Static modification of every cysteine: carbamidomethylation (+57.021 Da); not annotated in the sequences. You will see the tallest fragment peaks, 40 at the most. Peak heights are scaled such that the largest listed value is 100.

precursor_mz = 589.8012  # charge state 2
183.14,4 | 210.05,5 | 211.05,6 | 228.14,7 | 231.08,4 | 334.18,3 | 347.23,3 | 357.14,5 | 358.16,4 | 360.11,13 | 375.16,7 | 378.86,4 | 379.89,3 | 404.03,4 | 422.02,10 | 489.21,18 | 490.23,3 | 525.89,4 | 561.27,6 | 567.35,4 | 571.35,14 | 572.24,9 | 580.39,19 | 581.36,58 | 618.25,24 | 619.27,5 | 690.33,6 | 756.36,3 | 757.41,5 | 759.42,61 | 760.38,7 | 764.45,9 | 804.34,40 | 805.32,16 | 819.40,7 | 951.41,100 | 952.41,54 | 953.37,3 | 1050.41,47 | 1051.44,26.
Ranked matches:
* KVFWEEGQR: 0.99
PTMs: none
Molecular formula: C54H79N15O15
Calculated monoisotopic mass: 1177.5880 Da
Precursor mass error: -0.1 ppm
Cleavages seen: 6 of 8
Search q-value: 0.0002
Protein: Large ribosomal subunit protein bL28c (CHLRE_06g265800v5, A8HWS8)
Organism: Chlamydomonas reinhardtii
Labelled peaks:
183.14,4 [?] | 210.05,5 [b2-H2O] | 211.05,6 [b2-NH3] | 228.14,7 [b2] | 231.08,4 [?] | 334.18,3 [?] | 347.23,3 [a3] | 357.14,5 [b3-H2O] | 358.16,4 [?] | 360.11,13 [y3] | 375.16,7 [b3] | 378.86,4 [?] | 379.89,3 [?] | 404.03,4 [?] | 422.02,10 [?] | 489.21,18 [y4] | 490.23,3 [y4 isotope] | 525.89,4 [y8++] | 561.27,6 [b4] | 567.35,4 [?] | 571.35,14 [?] | 572.24,9 [?] | 580.39,19 [?] | 581.36,58 [?] | 618.25,24 [y5] | 619.27,5 [y5 isotope] | 690.33,6 [b5] | 756.36,3 [?] | 757.41,5 [?] | 759.42,61 [?] | 760.38,7 [?] | 764.45,9 [?] | 804.34,40 [y6] | 805.32,16 [y6 isotope] | 819.40,7 [b6] | 951.41,100 [y7] | 952.41,54 [y7 isotope] | 953.37,3 [?] | 1050.41,47 [y8] | 1051.44,26 [y8 isotope].

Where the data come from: Sample source (organism): Chlamydomonas reinhardtii. Experimental condition: run type: fraction series; strain: UTEX 2337 (cell wall-less); material: whole cells; extract: nuclear extract (CelLytic PN kit); method: size exclusion fractionation (BioSep-SEC-s4000), Orbitrap Fusion; fraction: 14. Peptides were produced with trypsin as the protease. The fragment scans are low resolution (about ±0.5 m/z).